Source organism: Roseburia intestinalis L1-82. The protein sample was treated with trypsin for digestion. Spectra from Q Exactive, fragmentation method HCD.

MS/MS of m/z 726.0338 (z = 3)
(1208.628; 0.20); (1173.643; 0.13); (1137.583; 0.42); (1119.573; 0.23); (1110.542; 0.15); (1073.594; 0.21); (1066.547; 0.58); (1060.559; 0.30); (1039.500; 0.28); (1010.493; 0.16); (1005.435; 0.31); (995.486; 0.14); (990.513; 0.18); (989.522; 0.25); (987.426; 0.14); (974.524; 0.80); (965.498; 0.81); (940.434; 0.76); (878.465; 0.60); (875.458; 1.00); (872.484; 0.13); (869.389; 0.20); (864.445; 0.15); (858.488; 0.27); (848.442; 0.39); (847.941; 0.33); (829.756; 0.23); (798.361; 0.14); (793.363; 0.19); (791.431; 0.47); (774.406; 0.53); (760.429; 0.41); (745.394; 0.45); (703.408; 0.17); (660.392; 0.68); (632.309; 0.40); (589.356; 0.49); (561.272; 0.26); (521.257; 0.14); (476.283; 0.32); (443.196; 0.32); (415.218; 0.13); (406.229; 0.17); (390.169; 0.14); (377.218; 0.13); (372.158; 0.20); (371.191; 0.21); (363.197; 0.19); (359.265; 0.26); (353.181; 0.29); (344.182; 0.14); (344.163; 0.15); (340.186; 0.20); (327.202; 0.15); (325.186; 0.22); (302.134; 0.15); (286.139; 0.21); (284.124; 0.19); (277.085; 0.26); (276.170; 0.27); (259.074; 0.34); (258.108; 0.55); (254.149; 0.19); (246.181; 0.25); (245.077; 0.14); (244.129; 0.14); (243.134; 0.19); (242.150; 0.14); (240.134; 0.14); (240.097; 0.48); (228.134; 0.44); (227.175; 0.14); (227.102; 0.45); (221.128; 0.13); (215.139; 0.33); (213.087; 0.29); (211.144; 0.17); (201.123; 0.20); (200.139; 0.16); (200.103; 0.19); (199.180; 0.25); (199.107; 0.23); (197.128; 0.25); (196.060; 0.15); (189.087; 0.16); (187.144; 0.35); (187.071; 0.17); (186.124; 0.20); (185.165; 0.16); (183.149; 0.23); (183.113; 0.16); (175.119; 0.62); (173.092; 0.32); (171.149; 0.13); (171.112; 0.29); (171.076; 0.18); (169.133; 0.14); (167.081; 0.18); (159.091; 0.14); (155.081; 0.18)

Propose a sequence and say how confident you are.
FKTFGC[Carbamidomethyl]GAAVATSSMATELVK
Estimated probability: 99%

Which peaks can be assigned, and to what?
965.498 y9, 940.434 b9, 660.392 y6, 878.465 y8, 1066.547 y10, 774.406 y7-NH3, 589.356 y5, 791.431 y7, 1137.583 y11, 1039.500 b10, 276.170 b2, 359.265 y3, 246.181 y2, 1119.573 y11-H2O, 869.389 b8, 284.124 int. ATE-H2O, 200.103 int. GAA, 1110.542 b11, 302.134 int. ATE, 242.150 int. AAV, 798.361 b7, 344.182 int. TEL, 415.218 int. ATEL, 377.218 b3
Further peaks fit a co-eluting peptide: LTGATTSEDEVVVDGNIITSR, 3+, precursor 726.37. Ions: 175.119 y1, 215.139 b2, 363.197 y3, 476.283 y4, 703.408 y6, 760.429 y7, 875.458 y8, 974.524 y9, 1005.435 b10, 1073.594 y10